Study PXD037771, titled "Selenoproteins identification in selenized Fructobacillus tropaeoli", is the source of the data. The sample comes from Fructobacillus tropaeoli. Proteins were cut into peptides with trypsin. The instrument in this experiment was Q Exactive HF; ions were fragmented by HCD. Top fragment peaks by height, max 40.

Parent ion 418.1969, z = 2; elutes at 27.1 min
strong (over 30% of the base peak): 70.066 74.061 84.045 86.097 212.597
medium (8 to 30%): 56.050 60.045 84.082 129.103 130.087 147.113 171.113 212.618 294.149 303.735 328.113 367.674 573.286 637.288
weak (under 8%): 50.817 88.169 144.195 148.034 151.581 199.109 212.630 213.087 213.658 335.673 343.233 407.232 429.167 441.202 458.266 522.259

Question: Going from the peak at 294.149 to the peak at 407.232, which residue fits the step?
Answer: The gap comes to 113.083. The residue that fits is leucine or isoleucine (L/I), residue mass 113.084.

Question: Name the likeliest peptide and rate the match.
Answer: TPDDIM[+15.9949]K
Posterior probability: 99%

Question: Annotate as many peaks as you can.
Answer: imm P (70.066) | a1 (74.061) | imm K-NH3 (84.082) | imm L/I (86.097) | y1-H2O (129.103) | y1-NH3 (130.087) | y1 (147.113) | a2 (171.113) | b2 (199.109) | internal-PD (213.087) | y2 (294.149) | internal-PDD (328.113) | y6-CH4SO²⁺ (335.673) | y3-CH4SO (343.233) | y6²⁺ (367.674) | y3 (407.232) | b4 (429.167) | internal-PDDI (441.202) | y4 (522.259) | y5-CH4SO (573.286) | y5 (637.288)

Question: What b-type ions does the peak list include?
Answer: b2 and b4.

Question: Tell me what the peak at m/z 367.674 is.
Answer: What appears at m/z 367.674 is y6²⁺, namely the last 6 residues (PDDIMK), charge 2+.

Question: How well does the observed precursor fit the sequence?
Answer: The calculated m/z equals 418.1969; accordingly, the error equals -0.1 ppm.

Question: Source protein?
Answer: IMP dehydrogenase/GMP reductase (GuaB) (R53137_KAKDMLNK_00531, A0ABM9MRI7), residues 239 to 245; the same sequence is also encoded elsewhere (other genes: 1).